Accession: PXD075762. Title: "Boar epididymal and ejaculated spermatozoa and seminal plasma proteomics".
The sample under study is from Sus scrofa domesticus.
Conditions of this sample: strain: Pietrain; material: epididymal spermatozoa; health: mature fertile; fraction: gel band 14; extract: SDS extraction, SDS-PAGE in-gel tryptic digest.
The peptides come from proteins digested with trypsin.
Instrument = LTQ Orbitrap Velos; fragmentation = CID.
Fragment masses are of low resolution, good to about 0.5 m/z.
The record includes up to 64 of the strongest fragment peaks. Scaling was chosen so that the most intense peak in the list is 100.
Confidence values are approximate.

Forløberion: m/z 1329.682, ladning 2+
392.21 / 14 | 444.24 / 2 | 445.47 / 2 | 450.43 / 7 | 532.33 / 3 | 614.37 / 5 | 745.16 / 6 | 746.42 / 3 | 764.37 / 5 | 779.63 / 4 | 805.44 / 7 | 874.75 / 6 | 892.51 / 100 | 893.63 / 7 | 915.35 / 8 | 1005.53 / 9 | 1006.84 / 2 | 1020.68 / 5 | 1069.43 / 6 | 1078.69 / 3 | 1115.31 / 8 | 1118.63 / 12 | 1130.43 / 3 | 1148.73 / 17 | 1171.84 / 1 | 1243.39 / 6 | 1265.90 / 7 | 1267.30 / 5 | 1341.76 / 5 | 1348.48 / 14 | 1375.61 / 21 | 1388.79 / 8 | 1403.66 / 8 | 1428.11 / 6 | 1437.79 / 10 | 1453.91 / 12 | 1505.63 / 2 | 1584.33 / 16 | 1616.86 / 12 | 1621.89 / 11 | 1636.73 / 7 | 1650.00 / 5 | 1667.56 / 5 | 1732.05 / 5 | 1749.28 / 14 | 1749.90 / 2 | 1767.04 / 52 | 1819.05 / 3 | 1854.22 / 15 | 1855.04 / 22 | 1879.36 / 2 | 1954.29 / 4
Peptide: ESVNYLVSQQNMFLIPTSYSPLK [high]
Elemental formula: C121H188N28O37S | Share of listed intensity explained: 52% | Cleavages seen: 9 of 22 | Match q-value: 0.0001 | Observed mass: 2657.349 Da | Residues whose order the peaks leave open: E1-N4, Y5-V7, N11-M12, I15-Y19, S20-K23
Ions assigned:
* 444.24 = y4
* 805.44 = b7
* 892.51 = y8 or b8
* 1005.53 = y9
* 1020.68 = b9
* 1115.31 = y19²⁺
* 1118.63 = y10
* 1148.73 = b10
* 1265.90 = y11
* 1375.61 = b12-H2O
* 1621.89 = y14-NH3
* 1636.73 = b14-NH3
* 1767.04 = y15
* 1854.22 = y16